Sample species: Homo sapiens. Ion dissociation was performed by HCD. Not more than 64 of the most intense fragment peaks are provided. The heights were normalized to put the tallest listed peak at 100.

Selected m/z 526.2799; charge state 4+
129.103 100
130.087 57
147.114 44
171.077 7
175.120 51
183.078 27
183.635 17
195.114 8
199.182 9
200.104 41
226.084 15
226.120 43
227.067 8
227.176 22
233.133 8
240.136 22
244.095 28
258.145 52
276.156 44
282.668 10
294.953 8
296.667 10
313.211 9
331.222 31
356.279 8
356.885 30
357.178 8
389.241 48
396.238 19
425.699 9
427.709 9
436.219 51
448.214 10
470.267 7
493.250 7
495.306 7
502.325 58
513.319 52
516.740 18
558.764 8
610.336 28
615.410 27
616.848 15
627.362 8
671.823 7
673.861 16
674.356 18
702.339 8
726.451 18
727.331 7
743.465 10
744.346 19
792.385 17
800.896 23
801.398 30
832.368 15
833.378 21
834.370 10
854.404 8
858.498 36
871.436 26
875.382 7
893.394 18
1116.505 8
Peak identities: 129.103 is y1-H2O, 130.087 is y1-NH3, 147.114 is y1, 183.635 is b3-H2O^2, 199.182 is int(IL-CO), 226.084 is int(EN-H2O), 227.176 is int(IL), 244.095 is int(EN), 258.145 is y2-H2O, 276.156 is y2, 356.279 is a3, 357.178 is int(DQI), 389.241 is y3, 427.709 is b7-NH3^2, 436.219 is b7^2, 470.267 is int(DQIL), 495.306 is b4-H2O, 502.325 is y4, 513.319 is b4, 558.764 is b9^2, 610.336 is b5-NH3, 615.410 is y5, 627.362 is b5, 673.861 is y11^2, 674.356 is y11^2 M+1, 726.451 is y6-NH3, 743.465 is y6, 744.346 is b12^2, 792.385 is b13-NH3^2, 800.896 is b13^2, 801.398 is b13^2 M+1, 854.404 is b7-NH3, 858.498 is y7, 871.436 is b7, 1116.505 is b9
First choice: RKVENEDMNKDQILLEK, firm, 99%
Elemental formula: C88H152N26O31S
Explained intensity: 66%
Neutral mass: 2101.090 Da